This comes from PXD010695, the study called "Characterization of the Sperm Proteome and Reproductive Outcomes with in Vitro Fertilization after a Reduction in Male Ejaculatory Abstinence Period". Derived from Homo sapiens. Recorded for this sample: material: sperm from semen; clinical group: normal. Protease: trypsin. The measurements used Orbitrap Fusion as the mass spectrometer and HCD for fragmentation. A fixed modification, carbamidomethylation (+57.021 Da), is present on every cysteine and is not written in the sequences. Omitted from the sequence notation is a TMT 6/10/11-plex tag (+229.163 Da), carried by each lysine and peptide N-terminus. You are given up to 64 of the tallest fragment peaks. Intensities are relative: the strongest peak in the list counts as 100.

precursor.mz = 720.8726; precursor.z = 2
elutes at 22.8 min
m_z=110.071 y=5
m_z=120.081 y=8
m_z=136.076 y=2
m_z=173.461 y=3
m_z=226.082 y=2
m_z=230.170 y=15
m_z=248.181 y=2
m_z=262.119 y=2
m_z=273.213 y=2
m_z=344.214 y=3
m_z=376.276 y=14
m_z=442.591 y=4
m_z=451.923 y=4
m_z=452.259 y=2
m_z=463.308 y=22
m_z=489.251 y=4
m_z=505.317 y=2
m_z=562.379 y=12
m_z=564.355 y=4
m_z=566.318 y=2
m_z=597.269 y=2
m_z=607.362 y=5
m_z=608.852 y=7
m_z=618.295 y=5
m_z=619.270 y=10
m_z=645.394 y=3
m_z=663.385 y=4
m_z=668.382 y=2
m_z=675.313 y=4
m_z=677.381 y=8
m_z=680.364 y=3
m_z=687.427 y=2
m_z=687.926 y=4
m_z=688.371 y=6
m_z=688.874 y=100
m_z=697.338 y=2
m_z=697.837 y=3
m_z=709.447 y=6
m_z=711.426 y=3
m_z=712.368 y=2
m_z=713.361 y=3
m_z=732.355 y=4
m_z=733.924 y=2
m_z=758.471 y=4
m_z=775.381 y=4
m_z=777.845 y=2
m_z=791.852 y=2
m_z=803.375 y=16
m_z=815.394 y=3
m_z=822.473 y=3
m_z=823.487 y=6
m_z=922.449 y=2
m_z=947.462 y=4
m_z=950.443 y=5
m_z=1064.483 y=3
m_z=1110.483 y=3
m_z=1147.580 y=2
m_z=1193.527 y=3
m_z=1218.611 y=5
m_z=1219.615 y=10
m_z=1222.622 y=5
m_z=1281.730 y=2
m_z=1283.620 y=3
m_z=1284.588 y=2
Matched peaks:
intact tag 230.170
b1 344.214
y1 376.276
b3 619.270
y3-CH4SO 645.394
parent-CH4SO++ 688.874
b4 732.355
y4-CH4SO 758.471
b5-CH4SO 815.394
y4 822.473
Proposed sequence: NCDLM(ox)WK
Reliability: fairly high
Modifications: oxidation on M5 | Theoretical neutral mass: 1439.7307 Da | Cleavages seen: 4 of 6 | Protein match: Dihydropteridine reductase (QDPR, P09417) | Position in protein: 103-109 | Protein's organism: Homo sapiens | Neutral mass: 1439.731 Da